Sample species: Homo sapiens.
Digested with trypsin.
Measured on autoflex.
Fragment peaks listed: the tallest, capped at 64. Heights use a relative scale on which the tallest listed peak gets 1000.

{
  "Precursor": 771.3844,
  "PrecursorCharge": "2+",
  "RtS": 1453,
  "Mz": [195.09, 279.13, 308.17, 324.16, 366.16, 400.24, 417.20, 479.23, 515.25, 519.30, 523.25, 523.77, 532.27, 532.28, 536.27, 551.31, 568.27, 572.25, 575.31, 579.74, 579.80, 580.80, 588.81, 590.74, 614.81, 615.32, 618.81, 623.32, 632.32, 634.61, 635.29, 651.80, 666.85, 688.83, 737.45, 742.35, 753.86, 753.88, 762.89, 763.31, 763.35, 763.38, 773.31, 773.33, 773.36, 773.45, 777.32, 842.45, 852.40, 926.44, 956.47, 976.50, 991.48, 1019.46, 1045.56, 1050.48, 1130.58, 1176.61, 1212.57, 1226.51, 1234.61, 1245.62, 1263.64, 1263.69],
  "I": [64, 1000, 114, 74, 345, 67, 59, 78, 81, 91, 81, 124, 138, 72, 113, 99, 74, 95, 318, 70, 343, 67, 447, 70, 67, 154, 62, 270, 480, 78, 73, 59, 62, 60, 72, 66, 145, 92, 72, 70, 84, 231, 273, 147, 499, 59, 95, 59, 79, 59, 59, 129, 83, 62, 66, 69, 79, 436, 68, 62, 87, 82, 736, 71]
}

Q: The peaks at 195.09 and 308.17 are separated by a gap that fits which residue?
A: The spacing of 113.08 matches leucine or isoleucine (L/I), whose residue mass is 113.08.

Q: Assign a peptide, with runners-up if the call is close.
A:
1. GHLSRPEAQSLSPY 99%

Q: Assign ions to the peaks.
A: {"y2+": 279.13, "y3+": 366.16, "y9+": 991.48, "y11+": 1234.61, "b2+": 195.09, "b3+": 308.17, "b5+": 551.31, "b9+": 976.50, "b10++": 532.27, "b11+": 1176.61, "b11++": 588.81, "b12+": 1263.64, "b12++": 632.32, "b11-H2O++": 579.80, "b12-H2O+": 1245.62, "b12-H2O++": 623.32, "precursor-NH3++": 762.89}

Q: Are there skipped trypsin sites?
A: No site was missed.

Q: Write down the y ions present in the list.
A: y2, y3, y9 and y11.

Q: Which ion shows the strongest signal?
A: Ion y2+ is the peak at m/z 279.13: the last 2 residues (PY), charge 1+.

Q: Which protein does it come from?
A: Metastasis-associated protein MTA2 (MTA2, O94776), residues 424 to 437.